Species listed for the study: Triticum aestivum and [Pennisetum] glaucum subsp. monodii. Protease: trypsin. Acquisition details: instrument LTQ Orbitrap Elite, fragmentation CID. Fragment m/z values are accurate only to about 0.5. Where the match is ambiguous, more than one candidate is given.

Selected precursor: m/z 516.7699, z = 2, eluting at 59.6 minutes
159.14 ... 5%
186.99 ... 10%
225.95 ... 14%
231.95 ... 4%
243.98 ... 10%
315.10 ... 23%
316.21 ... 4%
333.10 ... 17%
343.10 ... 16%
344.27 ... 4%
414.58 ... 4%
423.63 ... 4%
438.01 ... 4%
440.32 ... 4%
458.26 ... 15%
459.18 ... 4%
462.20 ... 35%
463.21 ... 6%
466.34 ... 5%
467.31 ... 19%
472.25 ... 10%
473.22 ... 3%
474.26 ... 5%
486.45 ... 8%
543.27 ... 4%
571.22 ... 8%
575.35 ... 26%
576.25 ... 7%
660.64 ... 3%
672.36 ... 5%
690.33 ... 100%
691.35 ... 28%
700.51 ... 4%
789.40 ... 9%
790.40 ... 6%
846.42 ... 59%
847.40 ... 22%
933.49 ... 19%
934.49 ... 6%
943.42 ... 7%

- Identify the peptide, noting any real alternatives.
  VSGVDLETGR, near certain, 99%

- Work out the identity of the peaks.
  a2 (159.14), b2 (186.99), b3-H2O (225.95), y2 (231.95), b3 (243.98), a4 or y3-H2O (315.10), y3 (333.10), b4 (343.10), y8(2+) (423.63), b5-H2O (440.32), b5 (458.26), b5 13C (459.18), y4 (462.20), y4 13C (463.21), y9(2+) (467.31), a6 (543.27), b6 (571.22), y5 (575.35), y5 13C (576.25), y6 (690.33), y6 13C (691.35), b7 (700.51), y7 (789.40), y8 (846.42), y8 13C (847.40), y9 (933.49), y9 13C (934.49)

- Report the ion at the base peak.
  You are looking at y6 at m/z 690.33, which corresponds to the last 6 residues (DLETGR), charge 1+.